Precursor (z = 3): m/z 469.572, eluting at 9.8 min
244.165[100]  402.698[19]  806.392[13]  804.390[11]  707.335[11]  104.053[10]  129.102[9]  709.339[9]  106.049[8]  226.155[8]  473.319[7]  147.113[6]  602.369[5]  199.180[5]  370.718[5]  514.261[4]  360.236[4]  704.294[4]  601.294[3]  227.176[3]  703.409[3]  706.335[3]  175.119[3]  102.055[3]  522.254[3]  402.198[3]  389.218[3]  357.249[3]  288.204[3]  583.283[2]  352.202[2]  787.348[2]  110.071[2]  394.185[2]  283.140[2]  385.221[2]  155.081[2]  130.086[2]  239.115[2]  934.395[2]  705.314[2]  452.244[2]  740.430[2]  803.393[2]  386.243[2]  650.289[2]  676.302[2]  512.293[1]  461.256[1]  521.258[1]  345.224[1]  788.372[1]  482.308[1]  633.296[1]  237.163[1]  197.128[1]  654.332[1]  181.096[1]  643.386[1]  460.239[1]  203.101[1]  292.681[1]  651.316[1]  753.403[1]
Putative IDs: {"REVESCTELGRK": 0.99}
Molecular formula: C56H99N19O21S; Intensity explained: 19%; Bond coverage: 8 of 11; Protein match: Adenylate kinase (adk, B2UQN1); Residues: 41-52; Precursor neutral mass: 1405.694 Da
Fragment ions: 147.113 y1 +K; 360.236 y3 +GR; 473.319 y4 +L; 237.163 y4++; 602.369 y5 +E; 703.409 y6 +T; 385.221 b3 +REV; 514.261 b4 +E; 601.294 b5 +S; 704.294 b6 +C; 934.395 b8 +TE; 129.102 y1-H2O; 130.086 y1-NH3; 292.681 y5-H2O++; 583.283 b5-H2O; 787.348 b7-H2O; 102.055 E immonium

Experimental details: Source organism: Akkermansia muciniphila ATCC BAA-835. Experimental condition: strain: MucT (ATCC BAA-835); material: cells; medium: basal medium; treatment: vehicle control; time: 21 h. Proteins were subjected to digestion with trypsin. Precursors were fragmented using HCD; instrument: Orbitrap Exploris 480.